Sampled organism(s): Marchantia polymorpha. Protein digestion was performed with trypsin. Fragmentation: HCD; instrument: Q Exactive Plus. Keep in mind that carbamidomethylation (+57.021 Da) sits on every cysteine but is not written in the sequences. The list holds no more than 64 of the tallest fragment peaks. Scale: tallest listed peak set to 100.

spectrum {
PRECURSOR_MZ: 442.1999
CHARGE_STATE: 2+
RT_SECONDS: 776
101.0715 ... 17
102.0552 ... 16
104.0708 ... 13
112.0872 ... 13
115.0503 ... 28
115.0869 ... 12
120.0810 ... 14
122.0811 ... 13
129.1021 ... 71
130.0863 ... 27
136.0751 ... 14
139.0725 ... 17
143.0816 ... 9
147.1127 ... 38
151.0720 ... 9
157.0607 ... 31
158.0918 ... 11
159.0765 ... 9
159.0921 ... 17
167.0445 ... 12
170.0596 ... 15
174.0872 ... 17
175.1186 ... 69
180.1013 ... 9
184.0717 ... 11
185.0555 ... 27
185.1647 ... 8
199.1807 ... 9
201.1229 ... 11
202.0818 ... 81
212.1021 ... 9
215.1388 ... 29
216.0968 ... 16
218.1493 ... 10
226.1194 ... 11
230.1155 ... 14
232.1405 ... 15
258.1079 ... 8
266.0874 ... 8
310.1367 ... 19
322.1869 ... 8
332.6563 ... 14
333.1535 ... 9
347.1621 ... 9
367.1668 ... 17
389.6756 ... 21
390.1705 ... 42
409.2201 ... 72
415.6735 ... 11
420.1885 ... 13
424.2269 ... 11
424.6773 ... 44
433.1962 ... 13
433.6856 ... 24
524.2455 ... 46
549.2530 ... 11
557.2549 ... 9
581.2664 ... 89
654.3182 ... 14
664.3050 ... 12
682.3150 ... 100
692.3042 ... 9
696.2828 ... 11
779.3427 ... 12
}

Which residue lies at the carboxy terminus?
Arginine, R.

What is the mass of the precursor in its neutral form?
It is 882.385 Da, since (m/z − 1.00728) × 2 gives that value.

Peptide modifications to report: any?
No modification to report.

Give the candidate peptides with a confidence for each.
SNTGDSFR
Probability: 0.99

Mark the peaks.
mz,ion
112.0872,imm(R-17)
120.0810,imm(F)
158.0918,y1-17
159.0765,internal TG
174.0872,a2
175.1186,y1
184.0717,b2-18
185.0555,b2-17
202.0818,b2
216.0968,internal NT
322.1869,y2
332.6563,y6-18^2
389.6756,y7-18^2
390.1705,y7-17^2
409.2201,y3
433.1962,precursor-18^2
433.6856,precursor-17^2
524.2455,y4
581.2664,y5
664.3050,y6-18
682.3150,y6

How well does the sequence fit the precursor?
Theoretical m/z = 442.1989, thus error = +2.4 ppm.

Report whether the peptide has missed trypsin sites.
No, none.

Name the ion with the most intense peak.
The m/z 682.3150 peak is y6, meaning the last 6 residues (TGDSFR), charge 1+.

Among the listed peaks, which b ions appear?
b2.